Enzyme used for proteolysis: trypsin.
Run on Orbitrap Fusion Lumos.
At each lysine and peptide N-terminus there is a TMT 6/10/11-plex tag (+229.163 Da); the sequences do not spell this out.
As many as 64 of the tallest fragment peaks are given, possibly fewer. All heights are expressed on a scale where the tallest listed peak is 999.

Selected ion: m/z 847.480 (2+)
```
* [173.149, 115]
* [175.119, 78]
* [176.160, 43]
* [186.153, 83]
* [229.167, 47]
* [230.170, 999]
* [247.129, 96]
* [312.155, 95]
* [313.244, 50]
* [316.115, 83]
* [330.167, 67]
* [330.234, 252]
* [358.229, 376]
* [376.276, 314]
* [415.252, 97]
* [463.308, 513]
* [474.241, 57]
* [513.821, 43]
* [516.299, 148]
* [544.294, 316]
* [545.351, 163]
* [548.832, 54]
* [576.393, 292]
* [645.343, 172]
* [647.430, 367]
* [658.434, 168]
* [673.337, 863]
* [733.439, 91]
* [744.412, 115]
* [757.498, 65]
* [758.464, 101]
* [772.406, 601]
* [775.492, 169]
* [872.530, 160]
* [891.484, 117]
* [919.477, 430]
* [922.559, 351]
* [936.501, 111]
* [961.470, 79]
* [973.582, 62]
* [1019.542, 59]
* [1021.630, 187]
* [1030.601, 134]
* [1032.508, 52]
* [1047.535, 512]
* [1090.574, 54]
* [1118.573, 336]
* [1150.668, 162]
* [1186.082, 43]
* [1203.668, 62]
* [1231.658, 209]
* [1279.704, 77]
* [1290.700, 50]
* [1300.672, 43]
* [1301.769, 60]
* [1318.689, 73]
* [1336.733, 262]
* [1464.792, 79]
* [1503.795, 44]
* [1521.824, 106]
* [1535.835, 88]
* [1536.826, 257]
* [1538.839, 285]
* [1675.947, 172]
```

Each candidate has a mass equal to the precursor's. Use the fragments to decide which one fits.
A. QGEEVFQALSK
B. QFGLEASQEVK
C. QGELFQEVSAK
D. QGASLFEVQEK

The answer is A, QGEEVFQALSK.

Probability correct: 99%
Peak annotations: 230.170 = intact tag | 316.115 = int GEE | 330.234 = a1 | 358.229 = b1 | 376.276 = y1 | 415.252 = b2 | 463.308 = y2 | 516.299 = a3 | 544.294 = b3 | 576.393 = y3 | 645.343 = a4 | 647.430 = y4 | 673.337 = b4 | 744.412 = a5 | 758.464 = y5-NH3 | 772.406 = b5 | 775.492 = y5 | 891.484 = a6 | 919.477 = b6 | 922.559 = y6 | 1019.542 = a7 | 1021.630 = y7 | 1047.535 = b7 | 1090.574 = a8 | 1118.573 = b8 | 1150.668 = y8 | 1203.668 = a9 | 1231.658 = b9 | 1279.704 = y9 | 1290.700 = a10 | 1300.672 = b10-H2O | 1318.689 = b10 | 1336.733 = y10